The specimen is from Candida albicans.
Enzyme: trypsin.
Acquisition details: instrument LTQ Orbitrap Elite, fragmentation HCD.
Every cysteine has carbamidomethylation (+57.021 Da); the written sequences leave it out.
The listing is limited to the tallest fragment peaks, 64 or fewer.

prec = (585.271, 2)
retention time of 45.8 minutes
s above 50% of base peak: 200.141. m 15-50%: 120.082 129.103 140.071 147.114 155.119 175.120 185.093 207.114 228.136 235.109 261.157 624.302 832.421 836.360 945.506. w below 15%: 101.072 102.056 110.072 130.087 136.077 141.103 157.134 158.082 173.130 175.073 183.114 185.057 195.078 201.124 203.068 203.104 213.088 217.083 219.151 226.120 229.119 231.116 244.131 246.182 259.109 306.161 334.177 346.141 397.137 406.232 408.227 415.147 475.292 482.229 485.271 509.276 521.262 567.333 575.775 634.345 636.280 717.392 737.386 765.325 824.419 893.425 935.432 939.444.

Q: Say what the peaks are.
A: 147.11 [y1], 261.16 [y2], 408.23 [y3], 509.28 [y4], 624.30 [y5], 737.39 [y6], 824.42 [y7], 939.44 [y8], 129.10 [y1-H2O], 130.09 [y1-NH3], 244.13 [y2-NH3], 213.09 [b2-H2O], 415.15 [b4-H2O], 102.06 [a1], 203.10 [a2], 120.08 [imm(F)]

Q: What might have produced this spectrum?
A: ETDSIDTFNK
Confidence: 99%
Not ruled out: none